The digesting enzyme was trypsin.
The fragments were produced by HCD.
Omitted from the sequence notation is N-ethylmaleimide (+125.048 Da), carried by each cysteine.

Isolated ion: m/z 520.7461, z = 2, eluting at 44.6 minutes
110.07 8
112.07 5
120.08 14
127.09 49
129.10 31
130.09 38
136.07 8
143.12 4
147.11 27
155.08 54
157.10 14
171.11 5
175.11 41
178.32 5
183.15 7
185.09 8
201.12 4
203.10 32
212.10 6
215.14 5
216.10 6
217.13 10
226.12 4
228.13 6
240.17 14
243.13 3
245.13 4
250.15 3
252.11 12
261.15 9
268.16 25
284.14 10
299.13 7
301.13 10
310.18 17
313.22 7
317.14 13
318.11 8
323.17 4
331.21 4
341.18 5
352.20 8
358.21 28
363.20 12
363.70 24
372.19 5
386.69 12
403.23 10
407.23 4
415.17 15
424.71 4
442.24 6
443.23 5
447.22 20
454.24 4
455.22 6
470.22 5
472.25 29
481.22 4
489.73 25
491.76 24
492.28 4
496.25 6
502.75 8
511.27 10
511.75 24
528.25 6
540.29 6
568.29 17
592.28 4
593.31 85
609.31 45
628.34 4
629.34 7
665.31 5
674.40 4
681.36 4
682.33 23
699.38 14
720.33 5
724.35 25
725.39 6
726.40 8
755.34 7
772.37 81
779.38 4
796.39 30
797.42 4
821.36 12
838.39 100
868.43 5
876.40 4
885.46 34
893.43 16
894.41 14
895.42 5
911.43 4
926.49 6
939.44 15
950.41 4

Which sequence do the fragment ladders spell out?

The 2+ precursor ion, m/z 520.7461, has neutral mass 1039.478 Da.

y ladder (C-terminus first), start = water + proton (19.018):
y1 147.11: +128.09 = K
y2 310.18: +163.07 = Y
y3 496.25: +186.07 = W
y4 593.31: +97.06 = P
y5 724.35: +131.04 = M
y6 838.39: +114.04 = N
y7 939.44: +101.05 = T
Gap between the last y ion and the whole peptide (MH+): 101.04 = T

b series, N-terminal residue first, counted from a proton (1.007):
b2 203.10: +202.09 = a gap that fits A + M, or T + T (order open)
b3 317.14: +114.04 = N

The matched sequence, TTNMPWYK, has a theoretical mass of 1039.480 Da.

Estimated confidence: 0.99
Peak assignments: 129.10 = y1-H2O; 130.09 = y1-NH3; 136.07 = imm. Y; 147.11 = y1; 175.11 = a2; 185.09 = b2-H2O; 203.10 = b2; 299.13 = b3-H2O; 310.18 = y2; 317.14 = b3; 470.22 = y7++; 496.25 = y3; 593.31 = y4; 724.35 = y5; 821.36 = y6-NH3; 838.39 = y6; 939.44 = y7